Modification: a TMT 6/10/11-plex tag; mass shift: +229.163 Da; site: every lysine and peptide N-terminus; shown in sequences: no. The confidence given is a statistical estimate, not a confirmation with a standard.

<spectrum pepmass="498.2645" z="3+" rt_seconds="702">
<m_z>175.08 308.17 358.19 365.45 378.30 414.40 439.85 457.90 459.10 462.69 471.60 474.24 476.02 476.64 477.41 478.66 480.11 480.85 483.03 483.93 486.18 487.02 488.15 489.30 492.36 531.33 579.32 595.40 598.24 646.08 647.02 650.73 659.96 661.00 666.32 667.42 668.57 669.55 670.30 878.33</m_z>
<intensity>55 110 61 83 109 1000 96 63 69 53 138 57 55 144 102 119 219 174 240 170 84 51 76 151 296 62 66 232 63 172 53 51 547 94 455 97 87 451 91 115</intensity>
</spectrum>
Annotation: 175.08 y1, 308.17 b3(2+), 358.19 b1, 414.40 b5(2+), 439.85 y7(2+), 457.90 b6(2+), 459.10 b2, 492.36 precursor-H2O(3+), 531.33 b7(2+), 579.32 y4, 595.40 b8(2+), 598.24 b3-NH3, 650.73 b9-H2O(2+), 659.96 b9(2+), 666.32 y5, 667.42 y5 iso1, 878.33 y7
Likeliest peptide: QTRPDSFQER [high, 99%]
PTMs: only the fixed ones
Monoisotopic mass: 1491.7633 Da
Explained intensity: 54%
Bonds covered: 8 of 9
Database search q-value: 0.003
Source protein: Myopalladin (MYPN, Q86TC9)
Species: Homo sapiens
Neutral mass: 1491.772 Da
Residues whose order the peaks leave open: P4-D5

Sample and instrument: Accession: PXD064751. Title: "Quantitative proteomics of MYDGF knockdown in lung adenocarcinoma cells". Species of origin: Homo sapiens. Digested with trypsin. Fragmentation was carried out by CID, with Orbitrap Fusion Lumos as the instrument. Fragment tolerance: 0.5 m/z.